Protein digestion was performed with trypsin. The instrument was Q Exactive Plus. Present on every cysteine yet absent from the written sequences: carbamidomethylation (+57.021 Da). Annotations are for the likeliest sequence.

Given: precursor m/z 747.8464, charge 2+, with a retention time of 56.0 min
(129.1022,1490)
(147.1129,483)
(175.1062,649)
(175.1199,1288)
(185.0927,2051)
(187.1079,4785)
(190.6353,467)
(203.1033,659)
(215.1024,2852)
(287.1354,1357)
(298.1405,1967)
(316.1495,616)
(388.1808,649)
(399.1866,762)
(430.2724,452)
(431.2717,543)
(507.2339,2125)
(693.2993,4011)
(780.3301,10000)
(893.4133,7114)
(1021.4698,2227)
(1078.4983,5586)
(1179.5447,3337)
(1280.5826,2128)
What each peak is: y1 +R (175.12), y4 +SNM (507.23), y6 +GE (693.30), y7 +S (780.33), y8 +L (893.41), y9 +Q (1021.47), y10 +G (1078.50), y11 +T (1179.54), y12 +T (1280.58), b2 +DV (215.10), b3 +T (316.15), b3-H2O (298.14), b4-H2O (399.19), a2 (187.11), TT-CO internal (175.11), TT-H2O internal (185.09), TT internal (203.10), TGQ internal (287.14), TTGQ internal (388.18)
Putative peptide: DVTTGQLSGESNMR
How sure: 99%
Mods: none; Precursor mass error: +0.2 ppm; Matched intensity: 94%; Bond coverage: 9 of 13; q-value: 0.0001; Neutral mass: 1493.678 Da; Order taken from the database: D1-V2, G9-E10, S11-M13